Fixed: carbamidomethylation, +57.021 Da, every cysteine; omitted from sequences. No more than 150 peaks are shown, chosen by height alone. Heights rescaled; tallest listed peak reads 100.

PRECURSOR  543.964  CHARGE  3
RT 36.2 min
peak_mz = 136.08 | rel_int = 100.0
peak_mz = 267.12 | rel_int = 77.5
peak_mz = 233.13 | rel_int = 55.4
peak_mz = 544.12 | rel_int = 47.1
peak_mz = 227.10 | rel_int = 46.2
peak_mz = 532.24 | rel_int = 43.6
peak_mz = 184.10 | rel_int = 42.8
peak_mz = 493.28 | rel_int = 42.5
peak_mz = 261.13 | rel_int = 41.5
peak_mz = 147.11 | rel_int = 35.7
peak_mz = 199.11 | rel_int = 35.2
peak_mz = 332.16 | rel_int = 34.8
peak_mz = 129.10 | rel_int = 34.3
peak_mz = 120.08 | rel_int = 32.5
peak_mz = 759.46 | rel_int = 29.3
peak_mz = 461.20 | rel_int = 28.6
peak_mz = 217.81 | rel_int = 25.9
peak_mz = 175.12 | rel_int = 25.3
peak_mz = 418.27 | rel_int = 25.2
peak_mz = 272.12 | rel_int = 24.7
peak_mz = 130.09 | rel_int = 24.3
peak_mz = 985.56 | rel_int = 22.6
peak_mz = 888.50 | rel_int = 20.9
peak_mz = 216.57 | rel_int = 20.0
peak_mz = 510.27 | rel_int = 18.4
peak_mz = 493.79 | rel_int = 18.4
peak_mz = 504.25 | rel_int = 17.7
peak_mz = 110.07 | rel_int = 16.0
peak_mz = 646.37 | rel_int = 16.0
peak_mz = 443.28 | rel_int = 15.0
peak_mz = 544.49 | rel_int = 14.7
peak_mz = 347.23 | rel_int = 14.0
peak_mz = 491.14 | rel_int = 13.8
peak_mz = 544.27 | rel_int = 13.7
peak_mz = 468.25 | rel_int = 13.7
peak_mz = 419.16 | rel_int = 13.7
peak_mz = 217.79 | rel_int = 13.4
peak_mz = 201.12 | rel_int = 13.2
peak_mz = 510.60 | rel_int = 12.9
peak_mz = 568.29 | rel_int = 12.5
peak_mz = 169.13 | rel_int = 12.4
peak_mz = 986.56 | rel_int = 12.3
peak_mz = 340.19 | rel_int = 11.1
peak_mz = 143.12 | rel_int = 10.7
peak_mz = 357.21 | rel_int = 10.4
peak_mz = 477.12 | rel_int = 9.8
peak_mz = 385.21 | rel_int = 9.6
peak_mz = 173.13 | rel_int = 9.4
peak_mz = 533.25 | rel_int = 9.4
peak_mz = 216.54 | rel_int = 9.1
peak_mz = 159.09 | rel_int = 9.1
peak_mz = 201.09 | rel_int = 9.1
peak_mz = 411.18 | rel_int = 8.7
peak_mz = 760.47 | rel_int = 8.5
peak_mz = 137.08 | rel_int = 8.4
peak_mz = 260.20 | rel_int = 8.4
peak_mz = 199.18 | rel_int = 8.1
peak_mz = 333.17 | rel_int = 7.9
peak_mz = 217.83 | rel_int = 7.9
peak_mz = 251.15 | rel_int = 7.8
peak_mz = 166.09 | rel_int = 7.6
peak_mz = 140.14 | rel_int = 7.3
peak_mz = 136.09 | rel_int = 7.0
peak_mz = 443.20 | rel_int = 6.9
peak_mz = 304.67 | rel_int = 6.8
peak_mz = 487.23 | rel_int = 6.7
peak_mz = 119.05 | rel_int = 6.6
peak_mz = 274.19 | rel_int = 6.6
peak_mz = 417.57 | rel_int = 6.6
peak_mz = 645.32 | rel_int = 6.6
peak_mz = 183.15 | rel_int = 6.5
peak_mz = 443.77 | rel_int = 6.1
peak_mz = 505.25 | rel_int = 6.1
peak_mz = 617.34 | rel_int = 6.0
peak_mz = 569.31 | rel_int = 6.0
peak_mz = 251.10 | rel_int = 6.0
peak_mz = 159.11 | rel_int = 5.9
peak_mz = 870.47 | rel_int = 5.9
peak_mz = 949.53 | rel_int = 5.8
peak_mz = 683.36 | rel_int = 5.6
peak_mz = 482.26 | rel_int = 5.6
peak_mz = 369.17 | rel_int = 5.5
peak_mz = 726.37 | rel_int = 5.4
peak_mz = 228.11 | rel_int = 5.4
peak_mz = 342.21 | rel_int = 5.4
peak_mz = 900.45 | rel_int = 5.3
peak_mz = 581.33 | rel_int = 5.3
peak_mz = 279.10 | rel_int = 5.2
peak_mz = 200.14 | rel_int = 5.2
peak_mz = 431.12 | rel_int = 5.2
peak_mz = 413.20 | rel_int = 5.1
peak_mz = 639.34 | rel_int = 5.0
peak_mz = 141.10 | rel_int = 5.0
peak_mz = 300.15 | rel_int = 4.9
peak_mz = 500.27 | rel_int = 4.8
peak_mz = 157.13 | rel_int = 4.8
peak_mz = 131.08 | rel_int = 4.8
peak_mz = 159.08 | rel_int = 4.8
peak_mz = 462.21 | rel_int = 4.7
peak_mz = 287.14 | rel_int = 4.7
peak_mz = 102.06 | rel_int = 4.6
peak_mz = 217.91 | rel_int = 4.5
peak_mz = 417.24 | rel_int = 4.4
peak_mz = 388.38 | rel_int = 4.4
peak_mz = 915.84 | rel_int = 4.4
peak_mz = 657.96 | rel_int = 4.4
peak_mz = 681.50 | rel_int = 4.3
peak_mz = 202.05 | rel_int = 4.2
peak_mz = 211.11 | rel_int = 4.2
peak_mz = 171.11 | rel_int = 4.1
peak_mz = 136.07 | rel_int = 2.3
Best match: M[Oxidation]IAEAIPELK[Succinyl]ASIK
Match confidence: 99%
Alternative assignments: none
PTMs: oxidation on M1 and succinylation on K10; Chemical formula: C72H124N16O24S; Bonds covered: 12 of 13; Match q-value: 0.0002; From protein: Malate dehydrogenase, mitochondrial (Mdh2, P08249); Location: 315-328; Organism: Mus musculus; Measured neutral mass: 1628.870 Da
Matched peaks: y1 = 147.11, y2 = 260.20, y3 = 347.23, y4 = 418.27, y5 = 646.37, y6 = 759.46, y7 = 888.50, y8 = 985.56, y8++ = 493.28, b2 = 261.13, b3 = 332.16, b4 = 461.20, b5 = 532.24, b6 = 645.32, y1-H2O = 129.10, y1-NH3 = 130.09, y4-NH3++ = 201.12, b4-H2O = 443.20, b5-CH4SO = 468.25, b6-CH4SO = 581.33, a2 = 233.13, a5 = 504.25, a6 = 617.34, int. AEA = 272.12, int. IPE = 340.19, int. IAEA = 385.21, int. LK[Succinyl]AS = 500.27, int. PELK[Succinyl] = 568.29, int. PELK[Succinyl]A = 639.34, int. PELK[Succinyl]AS = 726.37, E immonium = 102.06, b3 13C = 333.17, b4 13C = 462.21, y8++ 13C = 493.79, a5 13C = 505.25, b5 13C = 533.25, y6 13C = 760.47, y8 13C = 986.56

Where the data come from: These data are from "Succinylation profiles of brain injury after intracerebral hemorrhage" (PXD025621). The sample comes from Mus musculus. The enzyme used for digestion was trypsin. The fragmentation method was HCD, and the measurements were made on Q Exactive HF.